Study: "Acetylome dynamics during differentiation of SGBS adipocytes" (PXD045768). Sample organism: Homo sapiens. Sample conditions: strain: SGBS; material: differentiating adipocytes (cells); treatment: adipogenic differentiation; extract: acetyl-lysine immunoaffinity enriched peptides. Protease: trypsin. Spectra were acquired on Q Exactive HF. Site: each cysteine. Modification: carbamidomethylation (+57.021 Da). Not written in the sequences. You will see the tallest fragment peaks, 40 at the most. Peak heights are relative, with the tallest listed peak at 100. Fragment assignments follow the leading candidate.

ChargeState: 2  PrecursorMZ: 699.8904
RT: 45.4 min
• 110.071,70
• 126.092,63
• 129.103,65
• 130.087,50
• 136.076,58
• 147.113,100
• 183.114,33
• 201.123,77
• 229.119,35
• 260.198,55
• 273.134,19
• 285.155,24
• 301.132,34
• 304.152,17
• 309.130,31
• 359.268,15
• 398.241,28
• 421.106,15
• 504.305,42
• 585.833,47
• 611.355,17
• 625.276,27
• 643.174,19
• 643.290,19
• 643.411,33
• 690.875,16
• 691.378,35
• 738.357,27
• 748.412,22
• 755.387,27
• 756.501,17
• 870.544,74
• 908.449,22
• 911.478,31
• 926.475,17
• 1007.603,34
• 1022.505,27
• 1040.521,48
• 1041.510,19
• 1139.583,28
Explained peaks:
mz,ion
147.113,y1
260.198,y2
359.268,y3
643.411,y5
756.501,y6
870.544,y7
1007.603,y8
504.305,y8 2+
585.833,y9 2+
229.119,b2
643.290,b5
926.475,b7
1040.521,b8
1139.583,b9
129.103,y1-H2O
130.087,y1-NH3
625.276,b5-H2O
738.357,b6-H2O
1022.505,b8-H2O
201.123,a2
691.378,precursor-NH3 2+
273.134,internal YH-CO
285.155,internal K(+42.01)N
301.132,internal YH
398.241,internal NLK(+42.01)
110.071,imm. H
126.092,imm. K(ac)-NH3
136.076,imm. Y
Proposed sequence: EVYHNLK(+42.01)NVIK, almost certain
Chemical formula: C64H103N17O18
Theoretical neutral mass: 1397.7667 Da
Precursor error: -0.3 ppm
Explained intensity: 81%
Bonds covered: 9 of 10
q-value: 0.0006
From protein: Alpha-enolase (ENO1, P06733)
Protein positions: 187-197